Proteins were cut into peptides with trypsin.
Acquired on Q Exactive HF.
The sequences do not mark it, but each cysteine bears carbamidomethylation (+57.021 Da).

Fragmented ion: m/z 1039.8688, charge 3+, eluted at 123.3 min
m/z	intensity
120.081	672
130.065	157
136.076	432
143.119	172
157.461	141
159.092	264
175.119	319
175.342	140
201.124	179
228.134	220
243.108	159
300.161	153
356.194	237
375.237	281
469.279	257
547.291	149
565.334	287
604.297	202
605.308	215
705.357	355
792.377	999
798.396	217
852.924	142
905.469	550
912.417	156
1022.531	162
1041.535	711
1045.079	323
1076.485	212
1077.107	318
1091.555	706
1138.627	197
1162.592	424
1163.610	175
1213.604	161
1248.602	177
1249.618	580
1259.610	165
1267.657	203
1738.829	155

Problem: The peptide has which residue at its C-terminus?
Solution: R = arginine.

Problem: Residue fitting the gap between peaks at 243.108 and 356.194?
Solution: Difference 113.086, in line with leucine or isoleucine (L/I) (residue mass 113.084).

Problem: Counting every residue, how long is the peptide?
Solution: Number of residues: 31.

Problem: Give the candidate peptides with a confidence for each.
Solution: AGNILLGEDGVVQIADFGVSAWLSTGGDLSR (prob. 99%)

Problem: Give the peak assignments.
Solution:
m/z 175.119: y1
m/z 375.237: y3
m/z 547.291: y5
m/z 604.297: y6
m/z 705.357: y7
m/z 792.377: y8
m/z 905.469: y9
m/z 1091.555: y10
m/z 1162.592: y11
m/z 1249.618: y12
m/z 1738.829: y17
m/z 243.108: b3
m/z 356.194: b4
m/z 469.279: b5
m/z 1138.627: b12
m/z 1259.610: y25-H2O^2+
m/z 565.334: b6-NH3
m/z 1022.531: b11-NH3
m/z 201.124: int(LS)
m/z 228.134: int(NI)
m/z 120.081: F immonium
m/z 159.092: W immonium

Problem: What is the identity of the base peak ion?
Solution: The peak at m/z 792.377 comes from y8, that is, the last 8 residues (STGGDLSR), charge 1+.

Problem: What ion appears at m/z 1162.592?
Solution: What appears at m/z 1162.592 is y11, namely the last 11 residues (AWLSTGGDLSR), charge 1+.